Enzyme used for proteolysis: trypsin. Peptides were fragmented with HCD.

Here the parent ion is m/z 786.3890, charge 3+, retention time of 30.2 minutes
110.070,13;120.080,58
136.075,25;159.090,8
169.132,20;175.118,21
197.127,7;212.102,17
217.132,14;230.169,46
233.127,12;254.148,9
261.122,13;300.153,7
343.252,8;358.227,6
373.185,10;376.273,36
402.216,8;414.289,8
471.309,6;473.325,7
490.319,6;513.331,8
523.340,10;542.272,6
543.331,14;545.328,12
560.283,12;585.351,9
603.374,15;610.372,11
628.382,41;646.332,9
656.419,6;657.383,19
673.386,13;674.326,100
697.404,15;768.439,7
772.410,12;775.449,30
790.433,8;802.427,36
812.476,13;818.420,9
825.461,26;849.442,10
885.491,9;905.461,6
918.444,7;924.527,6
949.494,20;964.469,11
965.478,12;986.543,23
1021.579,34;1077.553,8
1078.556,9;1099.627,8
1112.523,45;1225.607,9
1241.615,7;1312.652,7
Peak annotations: imm. F at 120.080; imm. Y at 136.075; y1 at 175.118; whole tag at 230.169; internal-PFQ at 373.185; b2 at 402.216; b4-H2O at 542.272; b4 at 560.283; y5 at 603.374; a5 at 646.332; b5 at 674.326; y7 at 849.442; b7 at 918.444; y8 at 964.469; y8 iso1 at 965.478; y9 at 1077.553; y9 iso1 at 1078.556
Assignment: (+229.16)-GDGTNPFQAYLDMDLTLTR [0.99]
PTMs: a TMT 6/10/11-plex tag on the N-terminus
Precursor error: -5.1 ppm
Backbone bonds with an ion: 9 of 18
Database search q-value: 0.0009
Observed mass: 2356.145 Da
Order not fixed by the main ion series: G1-D2, G3-T4, P6-F7, Q8-Y10, M13-D14, L15-T18